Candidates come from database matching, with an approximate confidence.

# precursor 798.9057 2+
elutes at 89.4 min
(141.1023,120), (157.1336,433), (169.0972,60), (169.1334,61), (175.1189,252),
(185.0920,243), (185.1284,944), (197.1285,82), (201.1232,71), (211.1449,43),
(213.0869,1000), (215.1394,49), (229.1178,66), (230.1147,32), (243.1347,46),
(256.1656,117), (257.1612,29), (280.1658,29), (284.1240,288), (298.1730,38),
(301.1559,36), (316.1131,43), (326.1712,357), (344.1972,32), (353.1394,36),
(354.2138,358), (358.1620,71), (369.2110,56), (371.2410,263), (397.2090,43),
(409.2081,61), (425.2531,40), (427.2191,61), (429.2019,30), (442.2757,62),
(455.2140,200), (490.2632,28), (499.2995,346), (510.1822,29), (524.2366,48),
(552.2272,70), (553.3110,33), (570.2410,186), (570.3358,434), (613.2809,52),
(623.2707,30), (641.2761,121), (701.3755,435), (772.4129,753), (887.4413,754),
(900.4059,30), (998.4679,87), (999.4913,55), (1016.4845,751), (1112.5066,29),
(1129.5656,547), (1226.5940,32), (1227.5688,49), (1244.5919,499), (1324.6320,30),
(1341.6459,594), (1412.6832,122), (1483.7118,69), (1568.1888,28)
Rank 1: IAAPDLEDAMAGAPVR 99%
Formula: C68H113N19O23S
Monoisotopic mass: 1595.7977 Da
Error: -0.6 ppm
Backbone bonds with an ion: 14 of 15
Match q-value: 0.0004
Protein: Probable translation initiation factor IF-2 (infB, A0A8T5C3N7)
Precursor neutral mass: 1595.797 Da
Order not fixed by the main ion series: P14-V15
Marked peaks: 175.1189 is y1, 371.2410 is y3, 442.2757 is y4, 499.2995 is y5, 570.3358 is y6, 701.3755 is y7, 772.4129 is y8, 887.4413 is y9, 1016.4845 is y10, 1129.5656 is y11, 1244.5919 is y12, 1341.6459 is y13, 1412.6832 is y14, 1483.7118 is y15, 185.1284 is b2, 256.1656 is b3, 257.1612 is y2-NH3, 354.2138 is y3-NH3, 425.2531 is y4-NH3, 553.3110 is y6-NH3, 998.4679 is y10-H2O, 1227.5688 is y12-NH3, 1324.6320 is y13-NH3, 157.1336 is a2, 141.1023 is int. AP-CO, 169.0972 is int. AP, 169.1334 is int. PV-CO, 185.0920 is int. PD-CO, 197.1285 is int. PV, 201.1232 is int. DL-CO, 213.0869 is int. PD, 215.1394 is int. LE-CO, 229.1178 is int. DL, 243.1347 is int. LE, 284.1240 is int. APD, 316.1131 is int. EDA, 326.1712 is int. PDL, 358.1620 is int. DLE, 397.2090 is int. APDL, 455.2140 is int. PDLE, 570.2410 is int. PDLED, 641.2761 is int. PDLEDA

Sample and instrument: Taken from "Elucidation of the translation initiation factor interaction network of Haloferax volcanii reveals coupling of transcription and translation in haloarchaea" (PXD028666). Biological source: Haloferax volcanii. Nickel-chelating Sepharose affinity eluates dialyzed, trypsin digested, C18 desalted; nanoLC on 50 cm C18 column, Orbitrap Velos Pro, data-dependent CID or HCD MS/MS; Proteome Discoverer SEQUEST search. The sample: material: cytoplasmic extract, nickel affinity eluate; extract: His6-tag co-affinity isolation, tryptic digest. For digestion, trypsin was used. Instrument used: LTQ Orbitrap Velos. Fragmentation used: HCD.